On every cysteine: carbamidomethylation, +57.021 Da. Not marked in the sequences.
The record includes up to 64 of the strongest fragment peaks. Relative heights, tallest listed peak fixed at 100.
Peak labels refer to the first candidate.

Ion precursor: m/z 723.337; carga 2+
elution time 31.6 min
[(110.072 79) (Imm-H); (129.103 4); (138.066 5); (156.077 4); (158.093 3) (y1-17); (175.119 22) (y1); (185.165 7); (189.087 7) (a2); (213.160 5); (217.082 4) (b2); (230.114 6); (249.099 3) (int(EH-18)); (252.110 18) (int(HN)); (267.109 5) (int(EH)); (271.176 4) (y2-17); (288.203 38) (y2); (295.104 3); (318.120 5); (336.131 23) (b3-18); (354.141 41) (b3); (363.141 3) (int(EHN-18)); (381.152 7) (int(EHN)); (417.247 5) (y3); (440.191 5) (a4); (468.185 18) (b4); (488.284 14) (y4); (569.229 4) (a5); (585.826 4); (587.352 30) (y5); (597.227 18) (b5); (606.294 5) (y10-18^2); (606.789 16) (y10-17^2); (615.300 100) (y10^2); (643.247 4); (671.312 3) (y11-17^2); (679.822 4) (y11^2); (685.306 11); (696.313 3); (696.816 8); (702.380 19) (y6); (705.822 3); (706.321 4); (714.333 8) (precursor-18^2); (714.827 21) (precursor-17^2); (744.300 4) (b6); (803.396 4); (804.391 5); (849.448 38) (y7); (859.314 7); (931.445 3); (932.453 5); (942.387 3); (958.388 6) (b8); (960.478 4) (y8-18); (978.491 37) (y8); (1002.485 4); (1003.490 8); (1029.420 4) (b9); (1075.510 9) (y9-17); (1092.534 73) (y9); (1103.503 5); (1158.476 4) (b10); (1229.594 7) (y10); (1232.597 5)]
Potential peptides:
* SEHNEFDVAELR (0.99)
PTMs: none
Cleavages seen: 11 of 11
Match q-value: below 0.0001
Observed mass: 1444.659 Da
Order taken from the database: none

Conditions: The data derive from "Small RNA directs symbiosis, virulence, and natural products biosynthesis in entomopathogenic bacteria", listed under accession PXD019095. Sample: Photorhabdus laumondii. Proteolytic enzyme: trypsin. The data come from Q Exactive.